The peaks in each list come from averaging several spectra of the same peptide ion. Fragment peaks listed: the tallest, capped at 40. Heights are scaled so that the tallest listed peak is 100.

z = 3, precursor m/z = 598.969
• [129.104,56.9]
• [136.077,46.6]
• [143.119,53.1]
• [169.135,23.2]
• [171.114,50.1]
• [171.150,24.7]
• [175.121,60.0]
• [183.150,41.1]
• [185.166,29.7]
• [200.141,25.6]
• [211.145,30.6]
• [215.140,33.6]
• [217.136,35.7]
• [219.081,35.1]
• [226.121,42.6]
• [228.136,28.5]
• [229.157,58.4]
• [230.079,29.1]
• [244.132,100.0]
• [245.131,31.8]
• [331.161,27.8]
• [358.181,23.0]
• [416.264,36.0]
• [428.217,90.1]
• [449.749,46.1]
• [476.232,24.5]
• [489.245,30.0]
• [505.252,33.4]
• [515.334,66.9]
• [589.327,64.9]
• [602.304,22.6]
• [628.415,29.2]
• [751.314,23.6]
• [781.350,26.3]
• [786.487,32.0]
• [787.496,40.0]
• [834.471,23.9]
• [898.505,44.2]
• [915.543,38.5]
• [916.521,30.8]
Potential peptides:
#1 GLVAM[+15.9949]NMM[+15.9949]EGTLVQIR (0.55)
#2 GLVAM[+15.9949]NM[+15.9949]MEGTLVQIR (0.35)
#3 GLVAMNM[+15.9949]M[+15.9949]EGTLVQIR (0.10)
These differ only in where the modification sits.
Protein's organism: Escherichia coli
What each peak is for the leading candidate:
175.121,y1
416.264,y3
515.334,y4
628.415,y5
786.487,y7
915.543,y8
171.114,b2
602.304,b6
898.505,y8-NH3
449.749,y8-NH3^2+
143.119,a2

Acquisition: The sample was taken from Escherichia coli. Note that fragmentation was by HCD.